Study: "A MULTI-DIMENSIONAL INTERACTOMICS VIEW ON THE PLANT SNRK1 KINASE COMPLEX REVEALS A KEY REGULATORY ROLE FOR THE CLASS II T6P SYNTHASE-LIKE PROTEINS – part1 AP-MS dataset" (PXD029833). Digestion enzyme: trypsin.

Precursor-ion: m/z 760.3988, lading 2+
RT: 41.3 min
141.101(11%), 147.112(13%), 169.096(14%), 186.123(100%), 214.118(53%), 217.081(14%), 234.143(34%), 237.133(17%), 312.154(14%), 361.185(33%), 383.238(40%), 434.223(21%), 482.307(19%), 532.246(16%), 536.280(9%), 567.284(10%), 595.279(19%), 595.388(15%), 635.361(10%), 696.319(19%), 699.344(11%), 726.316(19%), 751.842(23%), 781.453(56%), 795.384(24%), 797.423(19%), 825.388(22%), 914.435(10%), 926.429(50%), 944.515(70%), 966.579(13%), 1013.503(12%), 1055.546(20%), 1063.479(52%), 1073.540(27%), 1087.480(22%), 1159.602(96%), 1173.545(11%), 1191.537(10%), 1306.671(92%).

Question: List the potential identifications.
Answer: NVFSQYGEIVHVK (99%)

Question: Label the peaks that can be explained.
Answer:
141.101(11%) none, 147.112(13%) y1, 169.096(14%) none, 186.123(100%) a2, 214.118(53%) b2, 217.081(14%) none, 234.143(34%) none, 237.133(17%) internal-VH, 312.154(14%) none, 361.185(33%) b3, 383.238(40%) y3, 434.223(21%) none, 482.307(19%) y4, 532.246(16%) none, 536.280(9%) none, 567.284(10%) none, 595.279(19%) none, 595.388(15%) y5, 635.361(10%) none, 696.319(19%) none, 699.344(11%) none, 726.316(19%) none, 751.842(23%) none, 781.453(56%) y7, 795.384(24%) none, 797.423(19%) none, 825.388(22%) none, 914.435(10%) none, 926.429(50%) none, 944.515(70%) y8, 966.579(13%) none, 1013.503(12%) none, 1055.546(20%) y9-17, 1063.479(52%) none, 1073.540(27%) none, 1087.480(22%) none, 1159.602(96%) y10, 1173.545(11%) none, 1191.537(10%) none, 1306.671(92%) y11.
Probable co-eluting peptide: DTLQHMVFDAESK/2 at m/z 760.85, with b2 217.081, y2 234.143, y4 434.223, b5 595.279, y6 696.319, b6 726.316, y7 795.384, b7 825.388, y8 926.429, y9 1063.479, b9 1087.480, y10 1191.537